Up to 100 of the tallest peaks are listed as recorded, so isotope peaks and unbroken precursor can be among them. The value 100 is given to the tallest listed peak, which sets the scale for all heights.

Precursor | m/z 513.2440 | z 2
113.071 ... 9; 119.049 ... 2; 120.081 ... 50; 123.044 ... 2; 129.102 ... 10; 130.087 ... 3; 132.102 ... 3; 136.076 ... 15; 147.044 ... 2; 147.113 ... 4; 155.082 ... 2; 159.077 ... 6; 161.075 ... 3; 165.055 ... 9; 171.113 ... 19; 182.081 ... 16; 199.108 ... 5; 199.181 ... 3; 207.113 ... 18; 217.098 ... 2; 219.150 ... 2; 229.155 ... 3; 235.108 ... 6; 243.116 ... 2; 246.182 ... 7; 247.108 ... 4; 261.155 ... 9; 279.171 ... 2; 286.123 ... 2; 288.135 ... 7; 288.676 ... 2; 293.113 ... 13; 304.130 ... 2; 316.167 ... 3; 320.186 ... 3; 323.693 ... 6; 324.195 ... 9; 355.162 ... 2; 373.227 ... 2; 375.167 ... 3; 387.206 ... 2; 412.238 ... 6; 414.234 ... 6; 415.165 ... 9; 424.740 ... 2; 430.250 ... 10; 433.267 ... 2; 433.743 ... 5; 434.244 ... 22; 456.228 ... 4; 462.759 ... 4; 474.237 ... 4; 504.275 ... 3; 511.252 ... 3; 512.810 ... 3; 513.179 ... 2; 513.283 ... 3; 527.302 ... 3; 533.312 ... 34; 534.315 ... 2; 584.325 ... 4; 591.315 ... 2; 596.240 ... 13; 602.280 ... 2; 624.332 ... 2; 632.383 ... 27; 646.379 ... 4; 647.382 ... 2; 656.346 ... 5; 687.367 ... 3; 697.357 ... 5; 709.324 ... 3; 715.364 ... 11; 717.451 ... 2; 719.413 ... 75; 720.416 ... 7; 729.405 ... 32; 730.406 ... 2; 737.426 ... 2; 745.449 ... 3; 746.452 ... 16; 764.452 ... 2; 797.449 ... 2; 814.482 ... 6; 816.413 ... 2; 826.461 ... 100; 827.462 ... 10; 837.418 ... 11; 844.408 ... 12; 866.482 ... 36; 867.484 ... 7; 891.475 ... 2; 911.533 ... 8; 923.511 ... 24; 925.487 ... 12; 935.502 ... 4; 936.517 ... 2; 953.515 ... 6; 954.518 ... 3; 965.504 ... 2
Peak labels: 182.081 is y1 +Y, 596.240 is y5, 709.324 is y6 +L, 837.418 is y7 +K, 430.250 is b4, 527.302 is b5 +P, 584.325 is b6 +G, 715.364 is b7 +M, 844.408 is b8 +E, 293.113 is y2-H2O, 412.238 is b4-H2O, 207.113 is b4-NH3++, 697.357 is b7-H2O, 161.075 is a2, 687.367 is a7, 816.413 is a8, 136.076 is Y immonium
Putative peptide: GMKLPGMEY
ID confidence: firm
PTMs: none
Mass error: +1.2 ppm
Cleavages seen: 7 of 8
From protein: Insulin-like growth factor-binding protein 5 (IGFBP5, P24593)
Taxon: Homo sapiens
Residues whose order the peaks leave open: G1-M2
Further peaks fit a co-eluting peptide: ASFSVVGMVK, 2+, precursor 512.78. Ions: 147.113 is y1, 159.077 is b2, 246.182 is y2, 434.244 is y4, 533.312 is y5, 591.315 is b6, 632.383 is y6, 719.413 is y7, 866.482 is y8, 953.515 is y9

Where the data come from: The analysed material came from Homo sapiens. The sample: material: primary tumor tissue (colon); clinical group: colorectal adenocarcinoma; extract: HLA class I peptides (W6/32 immunoprecipitation). The experiment did not involve protease digestion of the sample. The mass spectrometer used for acquisition was Orbitrap Ascend.